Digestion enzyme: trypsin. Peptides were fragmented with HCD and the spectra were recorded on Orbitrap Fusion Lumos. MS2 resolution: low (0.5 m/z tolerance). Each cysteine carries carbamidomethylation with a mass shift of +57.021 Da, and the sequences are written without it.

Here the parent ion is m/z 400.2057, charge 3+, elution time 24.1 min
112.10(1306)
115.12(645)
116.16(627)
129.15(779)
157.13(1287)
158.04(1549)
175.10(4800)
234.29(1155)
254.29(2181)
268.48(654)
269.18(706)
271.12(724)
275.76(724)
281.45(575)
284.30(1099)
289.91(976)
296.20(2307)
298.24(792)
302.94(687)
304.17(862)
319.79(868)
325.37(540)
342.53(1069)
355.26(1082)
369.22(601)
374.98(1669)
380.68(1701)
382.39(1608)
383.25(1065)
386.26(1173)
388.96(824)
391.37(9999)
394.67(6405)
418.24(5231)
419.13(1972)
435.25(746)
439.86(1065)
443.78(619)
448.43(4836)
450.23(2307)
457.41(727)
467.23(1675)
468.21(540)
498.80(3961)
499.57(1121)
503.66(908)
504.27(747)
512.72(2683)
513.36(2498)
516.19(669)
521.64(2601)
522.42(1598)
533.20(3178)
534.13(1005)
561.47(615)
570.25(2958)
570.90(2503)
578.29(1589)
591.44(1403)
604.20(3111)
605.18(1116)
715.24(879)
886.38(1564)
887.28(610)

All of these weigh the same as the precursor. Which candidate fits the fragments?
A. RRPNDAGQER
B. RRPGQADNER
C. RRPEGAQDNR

RRPGQADNER, listed as B. The b and y ion matches total 10 for A, 16 for B and 7 for C.

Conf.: confident
Peak labels:
ion	m/z
a1	129.15
y1-H2O or b2²⁺	157.13
y1-NH3	158.04
y1	175.10
b4²⁺	234.29
b2-NH3	296.20
b5²⁺	298.24
y2	304.17
b7-H2O²⁺ or a3	382.39
y7-H2O²⁺	386.26
b7²⁺	391.37
y3	418.24
y3+i	419.13
y8²⁺	443.78
b8²⁺	448.43
b4-NH3	450.23
b4	467.23
b4+i	468.21
b9²⁺ or y9-H2O²⁺	512.72
y4-NH3	516.19
y9²⁺	521.64
y4	533.20
y4+i	534.13
y5	604.20
y5+i	605.18
y6-NH3	715.24
y8	886.38
y8+i	887.28